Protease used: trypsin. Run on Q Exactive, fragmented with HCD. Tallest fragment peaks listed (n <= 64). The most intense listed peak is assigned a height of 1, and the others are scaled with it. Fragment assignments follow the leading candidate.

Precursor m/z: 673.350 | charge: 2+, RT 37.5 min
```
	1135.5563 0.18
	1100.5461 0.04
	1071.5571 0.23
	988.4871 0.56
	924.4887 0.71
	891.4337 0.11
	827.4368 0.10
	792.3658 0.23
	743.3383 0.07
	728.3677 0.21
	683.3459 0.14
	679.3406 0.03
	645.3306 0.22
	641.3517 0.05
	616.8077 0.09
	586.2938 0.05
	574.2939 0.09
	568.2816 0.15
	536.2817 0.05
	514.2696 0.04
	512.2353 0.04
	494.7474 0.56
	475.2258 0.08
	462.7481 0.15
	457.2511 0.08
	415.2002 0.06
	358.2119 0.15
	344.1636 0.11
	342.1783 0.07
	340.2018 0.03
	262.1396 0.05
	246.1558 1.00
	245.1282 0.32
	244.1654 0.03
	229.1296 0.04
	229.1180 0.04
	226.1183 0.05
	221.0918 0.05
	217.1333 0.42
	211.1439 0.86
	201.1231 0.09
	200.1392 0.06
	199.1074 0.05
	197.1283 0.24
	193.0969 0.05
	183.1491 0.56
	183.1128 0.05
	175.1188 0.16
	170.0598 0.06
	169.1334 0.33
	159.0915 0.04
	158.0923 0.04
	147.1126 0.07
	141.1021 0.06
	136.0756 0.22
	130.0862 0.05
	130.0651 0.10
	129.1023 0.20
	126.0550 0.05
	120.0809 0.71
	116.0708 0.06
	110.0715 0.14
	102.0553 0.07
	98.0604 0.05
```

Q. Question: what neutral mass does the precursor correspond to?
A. 1344.685 Da, i.e. (m/z − 1.00728) × 2.

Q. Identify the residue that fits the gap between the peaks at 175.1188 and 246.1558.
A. A residue mass of 71.0371, that of alanine (A), matches the observed gap of 71.0370.

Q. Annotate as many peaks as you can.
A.
- 175.12: y1 +R
- 246.16: y2 +A
- 475.23: y4 +ND
- 574.29: y5 +V
- 645.33: y6 +A
- 792.37: y7 +M[Oxidation]
- 891.43: y8 +V
- 988.49: y9 +P
- 494.75: y9(2+)
- 1135.56: y10 +F
- 568.28: y10(2+)
- 616.81: y11(2+) +P
- 211.14: b2 +LP
- 358.21: b3 +F
- 1100.55: b10
- 158.09: y1-17
- 229.13: y2-17
- 728.37: y7-64
- 827.44: y8-64
- 924.49: y9-64
- 462.75: y9-64(2+)
- 1071.56: y10-64
- 536.28: y10-64(2+)
- 340.20: b3-18
- 183.15: a2
- 641.35: precursor-64(2+)
- 169.13: int(PV-28)
- 197.13: int(PV)
- 217.13: int(PF-28)
- 245.13: int(PF)
- 342.18: int(PFP)
- 344.16: int(PVM[Oxidation])
- 415.20: int(PVM[Oxidation]A)
- 514.27: int(PVM[Oxidation]AV)
- 120.08: F immonium

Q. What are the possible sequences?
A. LPFPVM[Oxidation]AVNDAR
Est. probability: 99%

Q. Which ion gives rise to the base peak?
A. The ion y2 accounts for m/z 246.1558: the last 2 residues (AR), charge 1+.

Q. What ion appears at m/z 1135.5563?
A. m/z 1135.5563 represents y10, namely the last 10 residues (FPVMAVNDAR), charge 1+.

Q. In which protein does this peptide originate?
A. Adenosylhomocysteinase (ahcY, B5Y6W7, Coprothermobacter proteolyticus), residues 165 to 176.